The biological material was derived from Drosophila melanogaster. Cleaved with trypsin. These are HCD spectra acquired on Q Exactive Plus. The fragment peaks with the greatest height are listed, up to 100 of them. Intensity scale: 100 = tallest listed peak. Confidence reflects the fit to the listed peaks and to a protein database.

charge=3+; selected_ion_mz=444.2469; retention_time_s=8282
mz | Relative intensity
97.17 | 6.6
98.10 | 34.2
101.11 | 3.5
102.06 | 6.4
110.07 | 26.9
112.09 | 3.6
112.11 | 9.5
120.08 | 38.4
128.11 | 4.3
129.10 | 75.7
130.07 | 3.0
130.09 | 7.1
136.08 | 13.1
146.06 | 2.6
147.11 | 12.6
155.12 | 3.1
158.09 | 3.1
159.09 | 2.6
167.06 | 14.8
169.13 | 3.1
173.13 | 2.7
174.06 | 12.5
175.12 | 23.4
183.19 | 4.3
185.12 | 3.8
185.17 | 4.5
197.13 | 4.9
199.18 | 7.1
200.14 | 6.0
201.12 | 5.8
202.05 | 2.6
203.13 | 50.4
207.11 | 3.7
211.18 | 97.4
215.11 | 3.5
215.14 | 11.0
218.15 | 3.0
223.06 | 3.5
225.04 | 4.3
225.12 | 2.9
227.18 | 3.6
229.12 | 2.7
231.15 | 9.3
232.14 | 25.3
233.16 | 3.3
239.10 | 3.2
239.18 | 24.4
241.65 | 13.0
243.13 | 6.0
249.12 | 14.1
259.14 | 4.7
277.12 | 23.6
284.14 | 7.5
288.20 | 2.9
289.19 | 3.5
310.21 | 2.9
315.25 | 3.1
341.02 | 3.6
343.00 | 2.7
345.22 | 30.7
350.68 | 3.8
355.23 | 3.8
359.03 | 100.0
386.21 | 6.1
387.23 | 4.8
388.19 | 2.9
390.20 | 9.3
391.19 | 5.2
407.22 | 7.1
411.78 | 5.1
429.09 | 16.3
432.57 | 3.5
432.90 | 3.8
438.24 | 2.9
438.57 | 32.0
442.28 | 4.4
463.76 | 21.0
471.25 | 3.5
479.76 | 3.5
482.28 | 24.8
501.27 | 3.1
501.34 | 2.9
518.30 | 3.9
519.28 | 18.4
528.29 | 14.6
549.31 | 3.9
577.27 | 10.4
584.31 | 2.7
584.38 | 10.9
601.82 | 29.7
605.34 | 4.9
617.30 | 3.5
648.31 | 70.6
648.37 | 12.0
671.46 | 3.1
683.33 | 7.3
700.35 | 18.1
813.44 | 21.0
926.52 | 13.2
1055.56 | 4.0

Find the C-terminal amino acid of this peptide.
Arginine (R).

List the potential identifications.
KFELLW[Dioxidation]HLGR (0.90)

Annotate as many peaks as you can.
101.11,a1
102.06,Imm-E
110.07,Imm-H
112.09,Imm-R-NH3
120.08,Imm-F
158.09,y1-NH3
159.09,Imm-W
175.12,y1
215.11,y2-NH3
232.14,y2
241.65,y4^2
259.14,b2-NH3
345.22,y3
350.68,y5^2
388.19,b3-NH3
390.20,FEL internal
407.22,y6^2
438.24,prec-H2O^3
438.57,prec-NH3^3
463.76,y7^2
482.28,y4
501.27,b4-NH3
518.30,b4
519.28,y8-H2O^2
528.29,y8^2
601.82,y9^2
683.33,y5-NH3
700.35,y5
813.44,y6
926.52,y7
1055.56,y8